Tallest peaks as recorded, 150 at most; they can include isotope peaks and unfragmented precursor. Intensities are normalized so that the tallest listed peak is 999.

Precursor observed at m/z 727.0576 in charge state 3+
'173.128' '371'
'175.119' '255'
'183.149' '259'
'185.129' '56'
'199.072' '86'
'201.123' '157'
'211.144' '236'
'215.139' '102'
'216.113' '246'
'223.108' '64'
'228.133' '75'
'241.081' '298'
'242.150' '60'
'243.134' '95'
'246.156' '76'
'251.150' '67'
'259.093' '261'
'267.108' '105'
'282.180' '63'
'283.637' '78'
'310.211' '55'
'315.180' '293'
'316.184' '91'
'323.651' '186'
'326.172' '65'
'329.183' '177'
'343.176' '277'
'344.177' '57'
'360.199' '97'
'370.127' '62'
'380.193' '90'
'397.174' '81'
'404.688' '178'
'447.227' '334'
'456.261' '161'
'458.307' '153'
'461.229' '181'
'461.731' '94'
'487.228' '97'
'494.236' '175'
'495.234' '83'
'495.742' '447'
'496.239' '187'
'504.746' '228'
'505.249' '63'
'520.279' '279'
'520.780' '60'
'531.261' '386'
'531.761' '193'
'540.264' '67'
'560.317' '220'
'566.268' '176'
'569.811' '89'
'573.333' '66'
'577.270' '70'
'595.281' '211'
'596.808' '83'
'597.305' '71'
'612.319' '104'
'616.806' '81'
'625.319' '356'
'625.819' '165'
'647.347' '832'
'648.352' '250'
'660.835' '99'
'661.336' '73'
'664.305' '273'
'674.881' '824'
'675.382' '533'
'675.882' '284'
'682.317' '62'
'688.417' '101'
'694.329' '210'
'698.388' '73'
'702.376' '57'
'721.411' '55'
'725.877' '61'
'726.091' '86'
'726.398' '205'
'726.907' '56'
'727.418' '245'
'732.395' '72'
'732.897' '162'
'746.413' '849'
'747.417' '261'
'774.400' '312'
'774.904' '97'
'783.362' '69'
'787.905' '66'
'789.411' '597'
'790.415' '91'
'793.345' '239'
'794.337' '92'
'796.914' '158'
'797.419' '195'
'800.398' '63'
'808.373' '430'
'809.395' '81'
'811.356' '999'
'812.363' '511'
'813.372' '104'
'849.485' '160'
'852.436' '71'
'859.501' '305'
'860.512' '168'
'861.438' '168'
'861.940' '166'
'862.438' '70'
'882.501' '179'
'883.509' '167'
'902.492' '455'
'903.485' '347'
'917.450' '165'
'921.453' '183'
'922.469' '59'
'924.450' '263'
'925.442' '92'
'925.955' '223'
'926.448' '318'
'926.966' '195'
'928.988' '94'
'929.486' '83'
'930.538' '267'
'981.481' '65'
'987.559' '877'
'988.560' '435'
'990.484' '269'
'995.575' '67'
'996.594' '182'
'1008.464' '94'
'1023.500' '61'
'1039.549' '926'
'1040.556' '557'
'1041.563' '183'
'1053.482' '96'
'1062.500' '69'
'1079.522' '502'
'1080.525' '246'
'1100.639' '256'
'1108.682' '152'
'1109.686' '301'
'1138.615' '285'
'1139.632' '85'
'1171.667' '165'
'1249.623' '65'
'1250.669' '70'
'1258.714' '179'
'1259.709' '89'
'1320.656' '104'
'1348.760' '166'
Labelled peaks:
ion	m/z
y1 +R	175.119
y2 +A	246.156
y3 +N	360.199
y4 +S	447.227
y5 +L	560.317
y6 +S	647.347
y7 +V	746.413
y8 +L	859.501
y9 +A	930.538
y10 +G	987.559
y11 +L	1100.639
y12 +A	1171.667
y13 +S	1258.714
b7	566.268
b7 2+	283.637
b8 +Q	694.329
b9 +N	808.373
b9 2+	404.688
b10 +L	921.453
b10 2+	461.229
b11 2+ +S	504.746
b12 +A	1079.522
b12 2+	540.264
b13 2+ +L	596.808
b14 +G	1249.623
b14 2+	625.319
b15 +A	1320.656
b15 2+	660.835
y3-NH3	343.176
b11-H2O	990.484
b11-H2O 2+	495.742
b12-NH3	1062.500
b12-H2O 2+	531.261
b14-NH3 2+	616.806
int LS-CO	173.128
int AL	185.129
int LS	201.123
int NL	228.133
int ALG	242.150
int SALG	329.183
y3-NH3 M+1	344.177
b10 2+ M+1	461.731
b11-H2O 2+ M+1	496.239
b11 2+ M+1	505.249
b12-H2O 2+ M+1	531.761
b13 2+ M+1	597.305
b14 2+ M+1	625.819
y6 M+1	648.352
b15 2+ M+1	661.336
y7 M+1	747.417
y8 M+1	860.512
y10 M+1	988.560
b12 M+1	1080.525
y13 M+1	1259.709
Likeliest peptide: HGSVGGAQNLSALGALVSLSNAR
Posterior probability: 0.99
Other possibilities: none
Calculated monoisotopic mass: 2178.1505 Da; Precursor error: +0.2 ppm; Matched intensity: 41%; Bond coverage: 16 of 22; Source protein: Proline-, glutamic acid- and leucine-rich protein 1 (PELP1, Q8IZL8); Protein positions: 76-98; Species: Homo sapiens; Stretches of unproven order: H1-A7

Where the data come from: organism=Homo sapiens. The sample: run type: fraction series; strain: Hep3B; material: cells; health: hepatocellular carcinoma; method: Q Exactive, data-dependent LC-MS/MS; fraction: fraction 20. Precursor fragmentation: HCD.